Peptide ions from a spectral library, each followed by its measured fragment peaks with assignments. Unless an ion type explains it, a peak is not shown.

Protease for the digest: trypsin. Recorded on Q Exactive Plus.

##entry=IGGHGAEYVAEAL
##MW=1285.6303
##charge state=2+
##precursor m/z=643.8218
质荷比 相对强度 归属
785.359 1.000 b8
955.460 0.913 b10
884.427 0.830 b9
201.087 0.779 int AE
132.102 0.755 y1
203.139 0.608 y2
136.075 0.535 imm. Y
102.055 0.437 imm. E
1084.500 0.348 b11
110.071 0.345 imm. H
173.092 0.192 int AE-CO
622.294 0.171 b7
757.364 0.147 a8
272.124 0.108 int AEA
365.190 0.101 b4
END
Confidence in the match: very strong, 99%

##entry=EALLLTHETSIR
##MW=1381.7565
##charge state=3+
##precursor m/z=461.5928
质荷比 相对强度 归属
605.325 1.000 y5
371.695 0.659 y6^2
742.383 0.525 y6
110.072 0.517 imm. H
843.429 0.457 y7
199.180 0.388 int LL-CO
476.282 0.352 y4
422.221 0.325 y7^2
478.760 0.285 y8^2
173.091 0.259 a2
239.113 0.247 int TH
227.175 0.207 int LL
175.118 0.188 y1
183.076 0.138 b2-H2O
201.086 0.130 b2
102.055 0.126 a1
535.306 0.106 y9^2
173.128 0.073 int SI-CO
187.144 0.070 int LT-CO
267.108 0.062 int HE
296.160 0.061 b3-H2O
201.123 0.053 int SI
368.156 0.049 int THE
215.138 0.049 int LT
587.314 0.045 y5-H2O
249.098 0.041 int HE-H2O
END
Confidence in the match: very strong, 99%

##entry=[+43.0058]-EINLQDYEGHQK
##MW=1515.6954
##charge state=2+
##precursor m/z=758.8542
质荷比 相对强度 归属
173.055 1.000 b1
876.381 0.561 y7
110.071 0.397 imm. H
987.414 0.386 y8-NH3
228.134 0.378 int IN
1004.438 0.375 y8
469.251 0.313 y4
761.356 0.267 y6
145.061 0.264 a1
286.139 0.251 b2
1117.523 0.248 y9
400.182 0.193 b3
200.139 0.192 int IN-CO
129.102 0.183 y1-H2O
258.145 0.155 a2
598.292 0.131 y5
275.171 0.130 y2
136.075 0.128 imm. Y
986.422 0.119 y8-H2O
357.176 0.110 int LQD
513.268 0.095 b4
257.160 0.066 y2-H2O
412.230 0.062 y3
1242.527 0.054 b10
341.219 0.053 int INL
147.112 0.051 y1
1214.551 0.050 y10-NH3
1099.511 0.045 y9-H2O
195.087 0.042 int GH
383.154 0.040 b3-NH3
580.282 0.037 y5-H2O
266.123 0.037 int HQ
END
Confidence in the match: strong, 90%

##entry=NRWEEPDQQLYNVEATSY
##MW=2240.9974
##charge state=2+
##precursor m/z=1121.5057
质荷比 相对强度 归属
715.314 1.000 b5
1296.594 0.614 b10
1459.658 0.594 b11
927.393 0.522 b7
1183.513 0.433 b9
1573.697 0.362 b12
1644.775 0.348 a13
1801.814 0.345 b14
586.271 0.342 b4
269.113 0.325 y2
1672.773 0.320 b13
1268.603 0.293 a10
1431.666 0.282 a11
1055.452 0.249 b8
836.888 0.212 b13^2
278.113 0.185 int YN
214.118 0.177 int NV
189.087 0.176 int TS
648.801 0.162 b10^2
687.320 0.153 a5
343.162 0.152 int NVE
469.203 0.141 int PDQQ
1872.837 0.128 b15
182.081 0.127 y1
592.257 0.125 b9^2
730.332 0.118 b11^2
186.124 0.115 int NV-CO
284.123 0.115 int EAT-H2O
271.151 0.112 b2
229.118 0.109 int VE
1155.519 0.104 a9
341.145 0.103 int PDQ
254.124 0.100 b2-NH3
377.180 0.099 int YNV
582.285 0.098 int PDQQL
302.134 0.085 int EAT
414.196 0.082 int NVEA
1773.814 0.078 a14
1279.567 0.078 b10-NH3
370.160 0.078 y3
391.196 0.071 int LYN
251.102 0.069 y2-H2O
161.092 0.067 int TS-CO
300.155 0.063 int VEA
1545.700 0.062 a12
1844.852 0.059 a15
558.278 0.057 a4
171.076 0.057 int TS-H2O
1784.790 0.056 b14-NH3
423.187 0.054 y4-H2O
END
Confidence in the match: very strong, 99%